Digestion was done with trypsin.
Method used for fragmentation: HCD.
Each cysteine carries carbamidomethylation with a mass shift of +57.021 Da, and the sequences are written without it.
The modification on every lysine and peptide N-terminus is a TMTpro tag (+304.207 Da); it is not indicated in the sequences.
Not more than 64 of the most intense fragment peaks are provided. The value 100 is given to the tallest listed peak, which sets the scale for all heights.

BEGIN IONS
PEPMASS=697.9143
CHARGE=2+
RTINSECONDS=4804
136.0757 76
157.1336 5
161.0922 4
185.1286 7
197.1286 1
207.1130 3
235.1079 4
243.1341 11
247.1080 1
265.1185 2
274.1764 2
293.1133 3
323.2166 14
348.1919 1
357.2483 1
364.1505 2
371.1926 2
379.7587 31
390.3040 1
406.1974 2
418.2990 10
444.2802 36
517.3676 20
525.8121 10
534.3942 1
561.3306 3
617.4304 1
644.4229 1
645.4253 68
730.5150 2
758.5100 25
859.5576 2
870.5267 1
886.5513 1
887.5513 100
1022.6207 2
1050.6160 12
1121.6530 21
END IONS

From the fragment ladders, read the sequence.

From precursor m/z 697.9143 and charge 2+, the neutral mass comes to 1393.814 Da.

b ions read from the N-terminal end; the starting point is a proton (1.007):
b1 418.2990: +417.2917 = L/I with the terminal +304.21
b2 517.3676: +99.0686 = V
b3 645.4253: +128.0577 = Q
b4 758.5100: +113.0847 = L/I
b5 887.5513: +129.0413 = E
b6 1050.6160: +163.0647 = Y
b7 1121.6530: +71.0370 = A
Step from the final b ion to the whole peptide (MH+ - H2O): 255.16 = a gap that may be R + V (this step gives no order)

Partial sequence: LVQLEYA<gap 255.16>. Leu and Ile weigh the same, so both are written L.

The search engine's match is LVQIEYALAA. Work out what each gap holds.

LAA weighs 255.158, for the gap of 255.16.
Total: 1393.814 Da calculated, 1393.814 Da from the precursor.

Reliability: 0.99
Annotation: y(2) at 161.0922, y(3) at 274.1764, b(1) at 418.2990, b(2) at 517.3676, b(3) at 645.4253, b(4) at 758.5100, b(5) at 887.5513, b(6) at 1050.6160, b(7) at 1121.6530, b(5)-NH3 at 870.5267, a(1) at 390.3040, a(3) at 617.4304, a(4) at 730.5150, a(5) at 859.5576, a(6) at 1022.6207, internal AL-CO at 157.1336, internal AL at 185.1286, internal YA-CO at 207.1130, internal YA at 235.1079, internal IE at 243.1341, internal EY-CO at 265.1185, internal EY at 293.1133, internal YAL at 348.1919, internal EYA at 364.1505, internal QIE at 371.1926, internal IEY at 406.1974, Y immonium at 136.0757